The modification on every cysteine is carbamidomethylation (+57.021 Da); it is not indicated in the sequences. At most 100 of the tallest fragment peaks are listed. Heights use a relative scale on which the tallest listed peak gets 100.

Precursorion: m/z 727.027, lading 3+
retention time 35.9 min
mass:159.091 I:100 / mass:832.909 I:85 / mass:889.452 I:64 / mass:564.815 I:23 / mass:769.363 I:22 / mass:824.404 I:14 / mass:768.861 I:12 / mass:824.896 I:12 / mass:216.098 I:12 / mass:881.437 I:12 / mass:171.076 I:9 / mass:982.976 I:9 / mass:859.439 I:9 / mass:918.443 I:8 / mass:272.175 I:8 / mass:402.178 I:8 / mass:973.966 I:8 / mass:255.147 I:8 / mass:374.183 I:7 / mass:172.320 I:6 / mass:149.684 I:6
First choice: SGAWLSYNGDRIGQGRENAK
Estimated confidence: 90%
Modified residues: none | Share of listed intensity explained: 72% | Backbone bonds with an ion: 5 of 19 | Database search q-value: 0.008
Interpreted peaks: 159.091 imm W | 216.098 b3 | 374.183 a4 | 402.178 b4 | 564.815 y10(2+) | 824.404 y15-NH3(2+) | 832.909 y15(2+) | 859.439 y8 | 889.452 y16(2+)

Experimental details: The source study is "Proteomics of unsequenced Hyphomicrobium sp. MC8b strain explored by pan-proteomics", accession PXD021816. In terms of species, the sample is from Hyphomicrobium sp. MC8b. Conditions of this sample: strain: MC8b; material: cells; medium: mineral minimal medium; time: exponential phase; genome: PRJEB40967. enzyme=trypsin. The instrument in this experiment was Q Exactive HF.